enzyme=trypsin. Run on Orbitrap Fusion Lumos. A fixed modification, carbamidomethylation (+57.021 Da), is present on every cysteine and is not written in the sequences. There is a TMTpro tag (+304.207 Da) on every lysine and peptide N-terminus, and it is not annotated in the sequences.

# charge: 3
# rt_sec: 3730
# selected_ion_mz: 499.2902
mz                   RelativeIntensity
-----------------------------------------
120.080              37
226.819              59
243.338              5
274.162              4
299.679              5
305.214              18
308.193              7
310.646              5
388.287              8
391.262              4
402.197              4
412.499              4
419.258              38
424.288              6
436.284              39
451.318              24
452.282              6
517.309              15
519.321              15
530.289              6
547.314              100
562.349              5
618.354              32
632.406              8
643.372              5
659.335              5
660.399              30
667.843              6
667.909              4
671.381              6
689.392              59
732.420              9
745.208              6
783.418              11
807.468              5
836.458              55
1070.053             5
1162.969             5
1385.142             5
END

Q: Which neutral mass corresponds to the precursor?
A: 1494.849 Da, from (m/z − 1.00728) × 3.

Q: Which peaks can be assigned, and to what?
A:
120.08  immonium F
305.21  whole tag
391.26  a1
402.20  internal-ATTQ
419.26  b1
517.31  y4
519.32  a2
530.29  b2-NH3
547.31  b2
618.35  y5
632.41  a3
643.37  b3-NH3
660.40  b3
671.38  y6-H2O
689.39  y6
807.47  b4
836.46  y7

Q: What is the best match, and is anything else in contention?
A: NQLFATTQIR, probability 0.99

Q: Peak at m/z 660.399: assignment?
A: The ion observed at m/z 660.399 is b3. It represents the first 3 residues (NQL), charge 1+.